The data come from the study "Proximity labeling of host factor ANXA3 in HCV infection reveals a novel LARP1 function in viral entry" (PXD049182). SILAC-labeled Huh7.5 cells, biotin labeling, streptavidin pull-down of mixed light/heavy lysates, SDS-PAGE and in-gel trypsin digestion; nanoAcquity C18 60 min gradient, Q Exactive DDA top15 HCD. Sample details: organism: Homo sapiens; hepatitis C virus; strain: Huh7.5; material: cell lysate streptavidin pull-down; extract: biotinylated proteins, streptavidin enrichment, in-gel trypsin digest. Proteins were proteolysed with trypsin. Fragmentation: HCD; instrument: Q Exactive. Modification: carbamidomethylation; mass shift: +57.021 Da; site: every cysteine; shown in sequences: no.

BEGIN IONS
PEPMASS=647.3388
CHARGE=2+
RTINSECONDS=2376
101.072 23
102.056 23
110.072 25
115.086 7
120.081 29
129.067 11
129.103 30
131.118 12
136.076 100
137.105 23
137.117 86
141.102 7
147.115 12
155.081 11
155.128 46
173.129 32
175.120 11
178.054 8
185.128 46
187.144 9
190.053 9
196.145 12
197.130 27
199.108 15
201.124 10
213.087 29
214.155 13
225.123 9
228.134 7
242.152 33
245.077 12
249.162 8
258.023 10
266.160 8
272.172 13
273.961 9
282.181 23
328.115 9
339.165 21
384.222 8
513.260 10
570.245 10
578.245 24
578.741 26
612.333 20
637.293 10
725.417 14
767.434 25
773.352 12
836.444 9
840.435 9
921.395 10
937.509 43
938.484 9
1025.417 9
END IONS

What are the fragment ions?
185.13	y1
384.22	y3
513.26	y4
612.33	y5
725.42	y6
840.44	y7
937.51	y8
242.15	b2
225.12	b2-NH3
339.17	b3-H2O
101.07	a1
214.16	a2
328.12	int. DPD
102.06	imm E

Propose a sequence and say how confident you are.
QLDPDLVEAQR[Label:13C(6)15N(4)]
P(correct): 99%

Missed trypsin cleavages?
No missed sites.

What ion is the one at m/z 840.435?
The ion y7 accounts for m/z 840.435: the last 7 residues (DLVEAQR), charge 1+.

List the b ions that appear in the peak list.
b2.